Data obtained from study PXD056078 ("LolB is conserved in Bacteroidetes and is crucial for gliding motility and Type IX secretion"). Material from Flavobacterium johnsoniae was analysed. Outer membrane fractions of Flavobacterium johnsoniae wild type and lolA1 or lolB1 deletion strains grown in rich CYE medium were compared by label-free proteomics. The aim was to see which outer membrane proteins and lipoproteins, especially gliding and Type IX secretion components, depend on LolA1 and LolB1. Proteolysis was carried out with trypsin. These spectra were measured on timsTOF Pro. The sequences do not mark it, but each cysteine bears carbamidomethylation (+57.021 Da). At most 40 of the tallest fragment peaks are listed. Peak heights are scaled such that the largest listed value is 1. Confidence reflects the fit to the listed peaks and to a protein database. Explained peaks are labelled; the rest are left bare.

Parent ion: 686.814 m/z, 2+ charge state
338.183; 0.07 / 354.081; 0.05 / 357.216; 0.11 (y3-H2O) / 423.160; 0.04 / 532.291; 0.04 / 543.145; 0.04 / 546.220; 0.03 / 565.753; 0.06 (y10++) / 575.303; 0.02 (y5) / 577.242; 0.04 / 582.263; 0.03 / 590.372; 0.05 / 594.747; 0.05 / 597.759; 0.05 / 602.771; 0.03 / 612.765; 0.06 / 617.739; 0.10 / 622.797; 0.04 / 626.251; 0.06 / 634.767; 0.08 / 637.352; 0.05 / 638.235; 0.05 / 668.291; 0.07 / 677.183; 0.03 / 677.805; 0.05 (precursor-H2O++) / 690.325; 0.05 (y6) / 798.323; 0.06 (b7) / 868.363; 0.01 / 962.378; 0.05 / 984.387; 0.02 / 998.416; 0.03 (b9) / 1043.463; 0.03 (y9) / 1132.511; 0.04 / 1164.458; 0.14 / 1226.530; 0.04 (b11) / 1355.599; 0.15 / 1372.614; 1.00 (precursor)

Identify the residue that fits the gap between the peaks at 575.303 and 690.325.
Observed 115.022, residue mass 115.027, matched to aspartate (D).

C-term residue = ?
Lysine, symbol K.

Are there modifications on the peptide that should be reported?
No modification to report.

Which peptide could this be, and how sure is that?
1. EISTDHDAEIDK - 99%

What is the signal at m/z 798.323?
The peak at m/z 798.323 is assigned to b7, which represents the first 7 residues (EISTDHD), charge 1+.

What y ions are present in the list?
y5, y6, y9 and y10.